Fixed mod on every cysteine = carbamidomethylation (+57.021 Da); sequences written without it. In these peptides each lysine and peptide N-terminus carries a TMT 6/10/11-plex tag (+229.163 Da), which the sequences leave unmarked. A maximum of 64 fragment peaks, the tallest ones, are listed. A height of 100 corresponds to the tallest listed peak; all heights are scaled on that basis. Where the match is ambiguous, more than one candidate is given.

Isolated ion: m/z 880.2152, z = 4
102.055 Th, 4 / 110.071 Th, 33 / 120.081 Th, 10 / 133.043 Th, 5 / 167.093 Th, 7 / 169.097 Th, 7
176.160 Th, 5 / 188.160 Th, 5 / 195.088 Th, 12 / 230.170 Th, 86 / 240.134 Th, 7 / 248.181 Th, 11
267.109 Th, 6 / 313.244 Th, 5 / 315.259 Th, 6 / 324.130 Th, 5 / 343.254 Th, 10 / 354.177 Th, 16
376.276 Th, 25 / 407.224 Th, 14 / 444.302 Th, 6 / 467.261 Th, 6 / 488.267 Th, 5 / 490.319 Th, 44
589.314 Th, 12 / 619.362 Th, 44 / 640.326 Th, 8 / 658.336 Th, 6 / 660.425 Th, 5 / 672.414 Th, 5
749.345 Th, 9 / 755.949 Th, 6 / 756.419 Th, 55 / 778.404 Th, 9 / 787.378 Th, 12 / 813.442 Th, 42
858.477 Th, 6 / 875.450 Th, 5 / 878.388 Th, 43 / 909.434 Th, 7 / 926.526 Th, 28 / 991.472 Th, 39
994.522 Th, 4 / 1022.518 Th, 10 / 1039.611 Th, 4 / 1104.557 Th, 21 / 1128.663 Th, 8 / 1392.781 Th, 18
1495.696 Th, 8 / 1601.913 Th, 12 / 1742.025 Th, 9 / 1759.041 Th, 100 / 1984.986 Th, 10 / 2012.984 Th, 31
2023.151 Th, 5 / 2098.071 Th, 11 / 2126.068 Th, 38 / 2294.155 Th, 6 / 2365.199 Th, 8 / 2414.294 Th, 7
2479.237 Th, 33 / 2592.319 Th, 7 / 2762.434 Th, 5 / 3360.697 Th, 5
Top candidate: GSNTCELIFEDCKIPAANILGHENK, firm, 99%
Formula: C144[13C]12H252N37[15N]3O47S2
Taxon: Homo sapiens
Order not fixed by the main ion series: G1-N3, F9-D11, C12-K13, P15-A16
Identified fragments:
y1: 376.276
y2: 490.319
y3: 619.362
y4: 756.419
y5: 813.442
y5(2+): 407.224
y6: 926.526
y7: 1039.611
y11: 1392.781
y14: 2023.151
y17: 2414.294
b3: 488.267
b4: 589.314
b5: 749.345
b6: 878.388
b7: 991.472
b8: 1104.557
b11: 1495.696
b13: 2012.984
b14: 2126.068
b16: 2294.155
b17: 2365.199
b18: 2479.237
b19: 2592.319
b21: 2762.434
a13: 1984.986
a14: 2098.071
internal GH-CO: 167.093
internal PA: 169.097
internal GH: 195.088
internal PAA: 240.134
internal HE: 267.109
internal GHE: 324.130
internal PAAN: 354.177
internal PAANI: 467.261
imm(E): 102.055
imm(H): 110.071
imm(F): 120.081
imm(C(cam)): 133.043
whole tag: 230.170

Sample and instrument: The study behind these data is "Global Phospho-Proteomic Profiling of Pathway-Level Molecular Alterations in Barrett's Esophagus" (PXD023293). Origin (species): Homo sapiens. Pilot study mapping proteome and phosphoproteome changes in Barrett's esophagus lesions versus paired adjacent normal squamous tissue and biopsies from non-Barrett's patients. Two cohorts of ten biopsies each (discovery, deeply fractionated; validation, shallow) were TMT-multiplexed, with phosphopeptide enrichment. Digestion: trypsin. The mass spectrometer used for acquisition was Q Exactive HF-X. Peaks come from MaxQuant's processed lists, in which most multiply charged fragments are given as 1+.